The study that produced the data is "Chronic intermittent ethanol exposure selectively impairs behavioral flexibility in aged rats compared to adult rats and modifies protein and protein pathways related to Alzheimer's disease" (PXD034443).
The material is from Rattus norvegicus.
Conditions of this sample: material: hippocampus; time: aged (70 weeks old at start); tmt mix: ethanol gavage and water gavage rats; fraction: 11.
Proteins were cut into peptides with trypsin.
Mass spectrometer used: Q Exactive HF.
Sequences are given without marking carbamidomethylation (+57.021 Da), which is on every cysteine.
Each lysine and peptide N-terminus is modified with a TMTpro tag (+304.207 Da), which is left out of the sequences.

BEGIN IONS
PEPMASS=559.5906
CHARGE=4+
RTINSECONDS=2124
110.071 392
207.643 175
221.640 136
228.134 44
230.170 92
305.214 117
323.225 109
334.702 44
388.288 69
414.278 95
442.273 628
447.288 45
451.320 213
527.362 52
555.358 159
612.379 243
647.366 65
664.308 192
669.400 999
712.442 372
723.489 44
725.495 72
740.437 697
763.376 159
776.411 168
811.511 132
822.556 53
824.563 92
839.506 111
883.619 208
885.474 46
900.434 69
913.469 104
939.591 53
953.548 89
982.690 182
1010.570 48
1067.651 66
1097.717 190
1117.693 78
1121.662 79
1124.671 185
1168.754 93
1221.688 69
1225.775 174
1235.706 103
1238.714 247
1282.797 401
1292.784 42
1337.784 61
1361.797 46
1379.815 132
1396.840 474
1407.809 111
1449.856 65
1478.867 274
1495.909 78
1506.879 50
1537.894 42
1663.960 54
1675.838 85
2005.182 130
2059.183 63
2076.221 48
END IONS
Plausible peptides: {"HLGGAVNGGADVKK": "99%"}
Modified residues: only the fixed ones; Precursor error: +0.7 ppm; Intensity explained: 65%; Bonds covered: 13 of 13; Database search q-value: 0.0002; Protein: Receptor-type tyrosine-protein phosphatase-like N (Ptprn, Q63259); Measured neutral mass: 2234.333 Da; Residues whose order the peaks leave open: none
Assigned peaks: 669.400: b4 | 740.437: b5 | 442.273: b1 | 1396.840: y8 | 1282.797: y7 | 110.071: H immonium | 712.442: a5 | 612.379: b3 | 451.320: y1 | 883.619: y2 | 1097.717: y4 | 982.690: y3 | 1225.775: y6 | 555.358: b2 | 221.640: b1^2 | 811.511: a6 | 1379.815: y8-NH3 | 305.214: whole tag | 839.506: b6 | 414.278: a1 | 1168.754: y5 | 953.548: b7 | 1495.909: y9 | 1663.960: y12-NH3 | 527.362: a2 | 1010.570: b8 | 228.134: LGG internal